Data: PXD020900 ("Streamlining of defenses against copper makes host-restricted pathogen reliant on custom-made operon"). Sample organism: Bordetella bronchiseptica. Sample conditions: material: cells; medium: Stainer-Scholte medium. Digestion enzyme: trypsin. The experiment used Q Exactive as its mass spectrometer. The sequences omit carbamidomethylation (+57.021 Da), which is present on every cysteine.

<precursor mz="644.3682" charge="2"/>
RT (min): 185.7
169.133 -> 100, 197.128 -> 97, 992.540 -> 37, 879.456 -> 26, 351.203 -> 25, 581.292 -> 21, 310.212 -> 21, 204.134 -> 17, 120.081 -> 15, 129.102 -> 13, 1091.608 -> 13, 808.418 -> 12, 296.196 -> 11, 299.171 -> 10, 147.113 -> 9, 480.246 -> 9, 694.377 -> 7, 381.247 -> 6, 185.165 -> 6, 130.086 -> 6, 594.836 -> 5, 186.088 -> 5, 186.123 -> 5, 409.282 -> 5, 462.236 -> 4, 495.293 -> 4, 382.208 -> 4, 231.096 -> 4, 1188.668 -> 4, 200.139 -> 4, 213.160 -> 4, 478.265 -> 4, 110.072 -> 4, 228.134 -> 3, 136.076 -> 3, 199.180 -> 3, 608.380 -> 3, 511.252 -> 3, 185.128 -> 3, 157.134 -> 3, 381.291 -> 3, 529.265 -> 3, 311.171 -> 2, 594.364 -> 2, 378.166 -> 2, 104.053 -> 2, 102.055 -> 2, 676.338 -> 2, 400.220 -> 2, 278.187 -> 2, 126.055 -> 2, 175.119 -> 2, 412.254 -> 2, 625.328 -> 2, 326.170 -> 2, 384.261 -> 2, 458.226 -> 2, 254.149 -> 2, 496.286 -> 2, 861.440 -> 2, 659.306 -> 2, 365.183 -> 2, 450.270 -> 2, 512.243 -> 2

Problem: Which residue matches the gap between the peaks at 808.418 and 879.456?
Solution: A residue mass of 71.037, that of alanine (A), matches the observed gap of 71.038.

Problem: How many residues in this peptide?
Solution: 12 residues.

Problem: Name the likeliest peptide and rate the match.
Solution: VPVLANITEFGK, probability 99%

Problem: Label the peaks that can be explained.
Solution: 147.113 y1, 204.134 y2, 351.203 y3, 480.246 y4, 581.292 y5, 694.377 y6, 808.418 y7, 879.456 y8, 992.540 y9, 1091.608 y10, 1188.668 y11, 594.836 y11^2, 197.128 b2, 296.196 b3, 409.282 b4, 594.364 b6, 129.102 y1-H2O, 130.086 y1-NH3, 186.123 y2-H2O, 462.236 y4-H2O, 861.440 y8-H2O, 278.187 b3-H2O, 169.133 a2, 157.134 int(LA-CO), 185.128 int(LA), 185.165 int(VL-CO), 186.088 int(AN), 200.139 int(NI-CO), 213.160 int(VL), 228.134 int(NI), 231.096 int(TE), 299.171 int(LAN), 310.212 int(PVL), 378.166 int(TEF), 381.247 int(PVLA), 400.220 int(ANIT), 412.254 int(LANI), 458.226 int(NITE), 495.293 int(PVLAN), 608.380 int(PVLANI), 102.055 imm E, 120.081 imm F

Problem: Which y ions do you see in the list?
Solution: y1, y2, y3, y4, y5, y6, y7, y8, y9, y10 and y11.